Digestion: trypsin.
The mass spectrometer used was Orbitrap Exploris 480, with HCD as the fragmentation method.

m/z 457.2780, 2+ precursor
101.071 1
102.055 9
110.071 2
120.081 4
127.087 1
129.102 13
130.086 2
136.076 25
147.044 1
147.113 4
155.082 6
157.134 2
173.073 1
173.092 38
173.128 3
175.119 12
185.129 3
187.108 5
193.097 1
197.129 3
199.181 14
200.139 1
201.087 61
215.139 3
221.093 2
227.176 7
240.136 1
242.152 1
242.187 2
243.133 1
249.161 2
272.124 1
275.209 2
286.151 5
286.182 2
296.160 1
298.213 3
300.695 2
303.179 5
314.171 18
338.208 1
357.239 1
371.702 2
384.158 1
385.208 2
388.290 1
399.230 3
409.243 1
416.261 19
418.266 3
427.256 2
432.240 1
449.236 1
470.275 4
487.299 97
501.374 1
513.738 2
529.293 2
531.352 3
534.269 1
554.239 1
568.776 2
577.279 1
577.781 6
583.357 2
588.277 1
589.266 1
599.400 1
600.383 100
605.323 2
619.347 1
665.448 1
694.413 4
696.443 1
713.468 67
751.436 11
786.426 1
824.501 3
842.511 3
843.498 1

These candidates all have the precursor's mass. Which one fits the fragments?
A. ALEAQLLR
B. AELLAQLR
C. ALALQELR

The answer is B.

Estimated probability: 0.90
Alternative assignments: AELLALQR (prob. 0.10)
What each peak is for the first candidate: y5 = 600.383, y4 = 487.299, y6 = 713.468, b2 = 201.087, a2 = 173.092, y3 = 416.261, b3 = 314.171, int. LL-28 = 199.181, y1 = 175.119, imm. E = 102.055, int. LL = 227.176, y4-17 = 470.275, y7-18 = 824.501, int. EL-28 = 215.139, int. LLA = 298.213, int. LA = 185.129, y7 = 842.511, y5-17 = 583.357, b4 = 427.256, y5^2 = 300.695, int. LA-28 = 157.134, int. EL = 243.133, b4-18 = 409.243, int. QL = 242.152, y6-17 = 696.443, y6^2 = 357.239, imm. Q = 101.071, b3-18 = 296.160